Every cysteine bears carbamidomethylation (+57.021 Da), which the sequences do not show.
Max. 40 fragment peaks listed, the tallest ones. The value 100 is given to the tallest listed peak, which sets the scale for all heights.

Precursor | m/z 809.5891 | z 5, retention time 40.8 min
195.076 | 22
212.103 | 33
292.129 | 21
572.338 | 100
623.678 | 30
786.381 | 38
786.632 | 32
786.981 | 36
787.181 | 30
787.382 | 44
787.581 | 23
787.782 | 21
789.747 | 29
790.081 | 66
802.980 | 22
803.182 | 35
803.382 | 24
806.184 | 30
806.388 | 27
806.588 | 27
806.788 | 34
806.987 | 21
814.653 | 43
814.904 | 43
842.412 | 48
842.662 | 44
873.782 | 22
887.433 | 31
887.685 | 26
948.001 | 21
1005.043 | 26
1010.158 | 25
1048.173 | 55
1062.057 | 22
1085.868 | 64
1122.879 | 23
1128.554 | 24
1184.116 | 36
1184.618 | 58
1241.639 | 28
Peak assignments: y16^2 (948.001), y18^2 +DI (1062.057), y20^2 +PF (1184.116), y20^3 (789.747), b2 +NP (212.103), b2-17 (195.076), precursor-17^5 (806.184), y20^3 M+1 (790.081), precursor-17^5 M+1 (806.388), precursor-17^5 M+2 (806.588), precursor-17^5 M+3 (806.788), y20^2 M+1 (1184.618)
Putative peptide: NPTDAYQLNYDMHNPFDICAASYRPIYRGKPVEK
Confidence: 60%
Precursor neutral mass: 4042.909 Da

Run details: The study covers Homo sapiens and Mus musculus. PAC digest on HILIC beads (KingFisher) with trypsin; nanoLC on 25 cm Aurora C18 column, 70 min gradient; Orbitrap Fusion Lumos, DIA mode (45 windows). Sample details: genotype: JMJD5 catalytically dead mutant. Digestion enzyme: trypsin. The peptide ions were fragmented by HCD; the mass spectrometer was Orbitrap Fusion Lumos.